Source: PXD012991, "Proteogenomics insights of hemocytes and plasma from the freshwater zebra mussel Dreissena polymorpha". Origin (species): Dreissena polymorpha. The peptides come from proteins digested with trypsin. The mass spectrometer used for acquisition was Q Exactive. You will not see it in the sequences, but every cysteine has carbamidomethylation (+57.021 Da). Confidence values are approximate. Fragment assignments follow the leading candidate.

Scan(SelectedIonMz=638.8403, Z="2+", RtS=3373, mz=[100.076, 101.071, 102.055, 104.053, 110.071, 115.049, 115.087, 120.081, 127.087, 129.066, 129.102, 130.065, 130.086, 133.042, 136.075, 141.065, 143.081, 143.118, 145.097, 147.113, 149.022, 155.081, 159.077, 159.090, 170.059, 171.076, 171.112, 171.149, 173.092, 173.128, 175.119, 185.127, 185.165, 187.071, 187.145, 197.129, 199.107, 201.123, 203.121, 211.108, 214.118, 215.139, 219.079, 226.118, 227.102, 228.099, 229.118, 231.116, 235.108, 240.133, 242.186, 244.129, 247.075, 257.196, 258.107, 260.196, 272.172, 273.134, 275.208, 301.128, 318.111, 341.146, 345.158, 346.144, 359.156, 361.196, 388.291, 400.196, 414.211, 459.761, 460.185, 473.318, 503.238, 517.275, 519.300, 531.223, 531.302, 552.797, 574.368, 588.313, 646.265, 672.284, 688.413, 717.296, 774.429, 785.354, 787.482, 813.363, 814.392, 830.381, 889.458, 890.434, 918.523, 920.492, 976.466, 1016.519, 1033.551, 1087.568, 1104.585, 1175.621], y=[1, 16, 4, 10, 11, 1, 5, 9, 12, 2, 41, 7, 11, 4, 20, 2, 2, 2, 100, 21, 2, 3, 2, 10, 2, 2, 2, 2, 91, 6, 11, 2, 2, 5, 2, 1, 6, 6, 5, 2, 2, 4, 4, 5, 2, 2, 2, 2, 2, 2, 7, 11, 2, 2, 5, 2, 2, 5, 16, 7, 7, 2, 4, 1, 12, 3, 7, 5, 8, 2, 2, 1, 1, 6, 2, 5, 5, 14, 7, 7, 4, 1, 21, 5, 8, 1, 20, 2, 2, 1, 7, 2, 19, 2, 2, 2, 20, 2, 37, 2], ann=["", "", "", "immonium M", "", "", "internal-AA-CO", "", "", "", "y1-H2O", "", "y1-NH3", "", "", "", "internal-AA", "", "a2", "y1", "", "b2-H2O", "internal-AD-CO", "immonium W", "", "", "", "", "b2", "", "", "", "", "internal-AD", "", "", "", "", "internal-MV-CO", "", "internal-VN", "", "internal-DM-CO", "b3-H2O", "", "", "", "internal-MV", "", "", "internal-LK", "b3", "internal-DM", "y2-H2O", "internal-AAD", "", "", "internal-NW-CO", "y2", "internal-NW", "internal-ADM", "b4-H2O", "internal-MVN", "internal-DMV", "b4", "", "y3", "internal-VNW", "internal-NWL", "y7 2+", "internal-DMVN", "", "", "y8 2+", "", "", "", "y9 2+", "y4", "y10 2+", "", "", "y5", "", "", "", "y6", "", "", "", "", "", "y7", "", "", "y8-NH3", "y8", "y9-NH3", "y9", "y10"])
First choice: TAADMVNWLKK
Reliability: almost certain, 99%
Competing matches: -
Modified residues: none; Formula: C57H93N15O16S; Calculated monoisotopic mass: 1275.6645 Da; Precursor mass error: +1.2 ppm; Explained intensity: 74%; Bonds covered: 10 of 10; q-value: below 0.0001; Taxon: Dreissena polymorpha; Neutral mass: 1275.666 Da; Residues whose order the peaks leave open: none